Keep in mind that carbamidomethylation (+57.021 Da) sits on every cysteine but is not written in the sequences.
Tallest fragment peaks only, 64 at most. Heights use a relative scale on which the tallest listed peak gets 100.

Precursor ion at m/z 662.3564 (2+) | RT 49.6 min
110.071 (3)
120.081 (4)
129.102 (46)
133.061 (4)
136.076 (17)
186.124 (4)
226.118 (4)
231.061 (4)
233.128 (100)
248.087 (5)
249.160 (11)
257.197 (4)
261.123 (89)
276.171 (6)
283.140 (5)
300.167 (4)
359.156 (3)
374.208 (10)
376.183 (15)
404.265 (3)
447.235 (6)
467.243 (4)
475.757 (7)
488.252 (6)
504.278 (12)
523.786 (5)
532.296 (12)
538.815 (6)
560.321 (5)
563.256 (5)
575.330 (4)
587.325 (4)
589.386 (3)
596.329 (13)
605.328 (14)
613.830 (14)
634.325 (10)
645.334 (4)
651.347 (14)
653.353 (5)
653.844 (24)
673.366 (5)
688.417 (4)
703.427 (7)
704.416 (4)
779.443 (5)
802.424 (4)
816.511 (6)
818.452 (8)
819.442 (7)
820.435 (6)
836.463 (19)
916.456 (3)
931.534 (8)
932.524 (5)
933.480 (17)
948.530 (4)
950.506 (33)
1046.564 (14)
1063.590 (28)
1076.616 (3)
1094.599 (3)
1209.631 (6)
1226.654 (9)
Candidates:
* PYINGKFKKDN, 99%
Mods: none
Formula: C61H94N16O17
Error: -0.0 ppm
Bonds covered: 10 of 10
Order not fixed by the main ion series: none
Matched peaks: 120.081 -> imm(F) | 133.061 -> y1 | 136.076 -> imm(Y) | 186.124 -> int. GK | 231.061 -> y2-NH3 | 233.128 -> a2 | 248.087 -> y2 | 257.197 -> int. KK | 261.123 -> b2 | 276.171 -> int. KF | 300.167 -> int. NGK | 359.156 -> y3-NH3 | 374.208 -> b3 | 376.183 -> y3 | 404.265 -> int. KFK | 447.235 -> int. NGKF | 467.243 -> y8-NH3²⁺ | 475.757 -> y8²⁺ | 488.252 -> b4 | 504.278 -> y4 | 523.786 -> y9-NH3²⁺ | 532.296 -> y9²⁺ | 538.815 -> b9²⁺ | 587.325 -> b10-H2O²⁺ | 596.329 -> b10²⁺ | 613.830 -> y10²⁺ | 634.325 -> y5-NH3 | 651.347 -> y5 | 653.353 -> precursor-H2O²⁺ | 653.844 -> precursor-NH3²⁺ | 673.366 -> b6 | 779.443 -> y6 | 802.424 -> b7-H2O | 818.452 -> y7-H2O | 819.442 -> y7-NH3 | 820.435 -> b7 | 836.463 -> y7 | 933.480 -> y8-NH3 | 948.530 -> b8 | 950.506 -> y8 | 1046.564 -> y9-NH3 | 1063.590 -> y9 | 1076.616 -> b9 | 1209.631 -> y10-NH3 | 1226.654 -> y10

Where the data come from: Derived from Homo sapiens. Sample conditions: strain: BT245; material: cells; genotype: H3K27M knockout (mutant H3F3A allele disrupted); health: diffuse midline glioma, H3K27-altered; treatment: untreated; medium: tumour stem medium; extract: HLA class I immunoprecipitation (W6/32). The experiment did not involve protease digestion of the sample. MS instrument: Orbitrap Exploris 480 | fragmentation: HCD.